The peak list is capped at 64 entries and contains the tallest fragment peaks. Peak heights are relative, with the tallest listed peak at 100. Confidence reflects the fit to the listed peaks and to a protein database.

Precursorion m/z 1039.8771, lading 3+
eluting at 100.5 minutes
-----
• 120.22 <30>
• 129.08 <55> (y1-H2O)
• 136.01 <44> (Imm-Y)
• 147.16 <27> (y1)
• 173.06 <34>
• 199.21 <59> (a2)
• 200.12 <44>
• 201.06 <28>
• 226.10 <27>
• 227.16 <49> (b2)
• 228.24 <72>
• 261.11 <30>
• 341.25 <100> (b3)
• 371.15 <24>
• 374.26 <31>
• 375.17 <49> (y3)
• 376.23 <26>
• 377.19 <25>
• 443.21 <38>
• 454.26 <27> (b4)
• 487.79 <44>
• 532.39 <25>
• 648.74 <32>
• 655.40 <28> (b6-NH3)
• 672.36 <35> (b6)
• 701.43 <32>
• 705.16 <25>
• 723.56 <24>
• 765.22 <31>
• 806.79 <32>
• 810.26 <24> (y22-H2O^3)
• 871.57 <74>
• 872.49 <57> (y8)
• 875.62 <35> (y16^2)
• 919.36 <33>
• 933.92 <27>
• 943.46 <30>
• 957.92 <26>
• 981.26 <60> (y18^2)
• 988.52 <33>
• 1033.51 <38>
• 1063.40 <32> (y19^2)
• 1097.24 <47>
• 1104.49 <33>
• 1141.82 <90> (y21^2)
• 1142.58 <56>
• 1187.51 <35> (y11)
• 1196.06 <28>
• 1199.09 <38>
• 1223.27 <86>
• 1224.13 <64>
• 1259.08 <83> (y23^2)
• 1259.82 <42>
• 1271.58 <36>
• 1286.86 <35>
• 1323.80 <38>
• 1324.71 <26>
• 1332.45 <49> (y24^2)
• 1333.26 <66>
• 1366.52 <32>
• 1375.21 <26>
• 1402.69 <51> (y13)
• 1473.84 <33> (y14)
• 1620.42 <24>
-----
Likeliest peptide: LLNLFAYGTYPDYIASKDSLPELSAVQ(deam)K (prob. 35%); LLNLFAYGTYPDYIASKDSLPELSAVQK picked at isotope +1 (prob. 20%)
Observed mass: 3116.609 Da

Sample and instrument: This sample is of Xenopus laevis origin. Experimental condition: material: egg extract; extract: biotinylated H3.3 N-terminal tail peptide pull-down, streptavidin beads. The digestion used trypsin. Acquisition: HCD on Orbitrap Fusion. MS2 resolution: low (0.5 m/z tolerance).